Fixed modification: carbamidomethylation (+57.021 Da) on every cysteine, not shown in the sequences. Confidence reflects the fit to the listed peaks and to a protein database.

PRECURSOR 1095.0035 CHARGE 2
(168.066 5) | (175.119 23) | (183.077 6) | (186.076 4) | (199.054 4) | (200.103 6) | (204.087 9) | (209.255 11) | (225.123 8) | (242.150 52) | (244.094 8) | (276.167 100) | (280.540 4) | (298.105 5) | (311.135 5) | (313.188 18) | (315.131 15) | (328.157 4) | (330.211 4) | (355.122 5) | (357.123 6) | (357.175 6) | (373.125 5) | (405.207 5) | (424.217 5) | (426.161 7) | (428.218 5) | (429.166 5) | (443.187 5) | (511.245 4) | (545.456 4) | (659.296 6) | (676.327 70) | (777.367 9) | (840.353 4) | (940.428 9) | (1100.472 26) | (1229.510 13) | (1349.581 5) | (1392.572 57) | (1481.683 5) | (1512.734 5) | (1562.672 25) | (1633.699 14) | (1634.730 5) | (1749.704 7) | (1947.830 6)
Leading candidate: LQAQDAGIYECYTPSTDTR - 99%
Modified residues: only the fixed ones | Precursor error: +8.3 ppm | Explained intensity: 78% | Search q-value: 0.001 | Organism: Felis catus | Measured neutral mass: 2187.992 Da | Order not shown by the fragments: L1-Q2, Q4-D5, G7-I8, P14-D17
Peak assignments: 175.12 (y_1); 200.10 (internal-QA); 225.12 (b_2-NH3); 242.15 (b_2); 244.09 (internal-QD); 276.17 (y_2); 313.19 (b_3); 315.13 (internal-AQD); 357.18 (internal-DAGI); 424.22 (b_4-NH3); 443.19 (internal-QAQD); 659.30 (y_6-NH3); 676.33 (y_6); 777.37 (y_7); 940.43 (y_8); 1100.47 (y_9); 1229.51 (y_10); 1392.57 (y_11); 1562.67 (y_13); 1633.70 (y_14); 1947.83 (y_17)

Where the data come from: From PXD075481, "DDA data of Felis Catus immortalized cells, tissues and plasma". This sample is of Felis catus origin. Digestion enzyme: trypsin. The spectra come from Q Exactive HF, and fragmentation was by HCD.